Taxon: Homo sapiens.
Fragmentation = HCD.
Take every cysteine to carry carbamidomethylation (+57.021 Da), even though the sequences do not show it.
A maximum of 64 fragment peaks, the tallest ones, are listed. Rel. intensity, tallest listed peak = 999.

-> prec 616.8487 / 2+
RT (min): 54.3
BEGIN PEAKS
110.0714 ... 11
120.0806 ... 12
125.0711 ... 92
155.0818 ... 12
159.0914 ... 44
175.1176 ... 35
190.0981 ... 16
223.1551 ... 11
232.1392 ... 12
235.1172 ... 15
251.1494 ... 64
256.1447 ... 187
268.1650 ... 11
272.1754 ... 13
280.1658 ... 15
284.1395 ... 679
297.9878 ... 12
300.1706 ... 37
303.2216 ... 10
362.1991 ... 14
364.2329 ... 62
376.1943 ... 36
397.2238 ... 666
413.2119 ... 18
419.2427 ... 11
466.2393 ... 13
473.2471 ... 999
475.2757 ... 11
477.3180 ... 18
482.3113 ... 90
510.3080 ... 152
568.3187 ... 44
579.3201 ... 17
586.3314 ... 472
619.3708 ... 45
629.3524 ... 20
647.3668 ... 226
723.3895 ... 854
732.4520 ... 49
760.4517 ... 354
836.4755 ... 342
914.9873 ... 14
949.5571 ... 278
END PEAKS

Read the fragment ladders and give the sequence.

A neutral mass of 1231.683 Da follows from the precursor at m/z 616.8487 with charge 2+.

y series from the C-terminal end, starting value H2O + H+ (19.018):
y1 175.1176: +156.0998 = R
y2 232.1392: +57.0216 = G
y4 376.1943: +144.0551 = a gap consistent with G + S
y5 473.2471: +97.0528 = P
y6 586.3314: +113.0843 = L/I
y7 723.3895: +137.0581 = H
y8 836.4755: +113.0860 = L/I
y9 949.5571: +113.0816 = L/I
From the final y ion to the whole peptide (MH+): 283.13 = a gap consistent with P + W

b series from the N-terminal end, starting value H+ (1.007):
b2 284.1395: +283.1322 = a gap consistent with P + W
b3 397.2238: +113.0843 = L/I
b4 510.3080: +113.0842 = L/I
b5 647.3668: +137.0588 = H
b6 760.4517: +113.0849 = L/I

Partial sequence: [283.1322]LLHLP[144.0551]GR. Read L as L or I.

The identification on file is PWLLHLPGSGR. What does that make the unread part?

283.1322 Da is PW, whose residues add up to 283.132.
144.0551 Da is GS, whose residues add up to 144.053.
The whole peptide comes to 1231.683 Da, against 1231.683 measured.

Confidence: 0.99
Fragment matches: 473.2471 [y5], 723.3895 [y7], 284.1395 [b2], 397.2238 [b3], 586.3314 [y6], 760.4517 [b6], 836.4755 [y8], 949.5571 [y9], 647.3668 [b5], 256.1447 [a2], 510.3080 [b4], 482.3113 [a4], 251.1494 [internal LH], 364.2329 [internal LLH], 732.4520 [a6], 619.3708 [a5], 159.0914 [imm W], 568.3187 [y10++], 300.1706 [internal WL], 376.1943 [y4], 175.1176 [y1], 629.3524 [b5-H2O], 477.3180 [internal LLHL], 362.1991 [y7++], 272.1754 [internal WL-CO], 232.1392 [y2], 155.0818 [internal PG], 223.1551 [internal LH-CO], 110.0714 [imm H], 268.1650 [internal LPG]